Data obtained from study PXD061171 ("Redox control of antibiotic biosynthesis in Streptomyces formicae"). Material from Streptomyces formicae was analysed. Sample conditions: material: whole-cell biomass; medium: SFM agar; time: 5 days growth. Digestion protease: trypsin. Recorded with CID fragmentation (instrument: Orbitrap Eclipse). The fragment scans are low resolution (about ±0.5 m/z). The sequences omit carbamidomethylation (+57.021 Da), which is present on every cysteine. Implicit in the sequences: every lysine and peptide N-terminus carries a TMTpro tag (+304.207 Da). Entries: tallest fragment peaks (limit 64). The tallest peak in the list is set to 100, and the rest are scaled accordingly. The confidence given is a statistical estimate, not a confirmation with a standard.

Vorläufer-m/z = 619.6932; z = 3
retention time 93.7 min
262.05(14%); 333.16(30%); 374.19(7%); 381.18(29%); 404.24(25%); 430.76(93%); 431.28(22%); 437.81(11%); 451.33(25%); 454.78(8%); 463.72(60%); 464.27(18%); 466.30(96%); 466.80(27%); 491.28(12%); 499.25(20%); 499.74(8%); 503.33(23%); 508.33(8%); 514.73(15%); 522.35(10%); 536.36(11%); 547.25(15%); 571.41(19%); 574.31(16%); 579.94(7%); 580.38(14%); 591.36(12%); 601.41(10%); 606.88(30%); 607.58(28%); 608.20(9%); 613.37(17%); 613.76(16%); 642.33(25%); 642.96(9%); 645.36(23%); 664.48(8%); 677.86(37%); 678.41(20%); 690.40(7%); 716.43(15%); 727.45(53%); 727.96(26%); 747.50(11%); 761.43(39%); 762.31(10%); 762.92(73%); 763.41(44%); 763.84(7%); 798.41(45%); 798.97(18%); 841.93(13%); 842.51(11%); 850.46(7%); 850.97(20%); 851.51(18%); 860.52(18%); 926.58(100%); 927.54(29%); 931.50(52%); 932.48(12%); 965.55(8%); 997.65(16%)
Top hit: AWGAAVAPLAAAVAASR (99%)
Elemental formula: C78[13C]7H138N22[15N]2O22
Calculated mass: 1856.0593 Da
Mass error: -0.8 ppm
Intensity explained: 68%
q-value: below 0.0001
Species: Streptomyces formicae
Order not shown by the fragments: A1-A4
Matched peaks:
m/z 262.05: y2
m/z 333.16: y3
m/z 404.24: y4
m/z 430.76: b6^2+
m/z 454.78: y10-H2O^2+
m/z 463.72: y10^2+
m/z 466.30: b7^2+
m/z 499.25: y11^2+
m/z 503.33: y5
m/z 514.73: b8^2+
m/z 571.41: b9^2+
m/z 574.31: y6
m/z 591.36: a3
m/z 606.88: b10^2+
m/z 613.76: precursor-H2O^3+
m/z 642.33: b11^2+
m/z 645.36: y7
m/z 677.86: b12^2+
m/z 690.40: b4
m/z 716.43: y8
m/z 727.45: b13^2+
m/z 761.43: b5
m/z 762.31: b5 iso1
m/z 762.92: b14^2+
m/z 798.41: b15^2+
m/z 841.93: b16^2+
m/z 860.52: b6
m/z 926.58: y10
m/z 927.54: y10 iso1
m/z 931.50: b7
m/z 932.48: b7 iso1
m/z 997.65: y11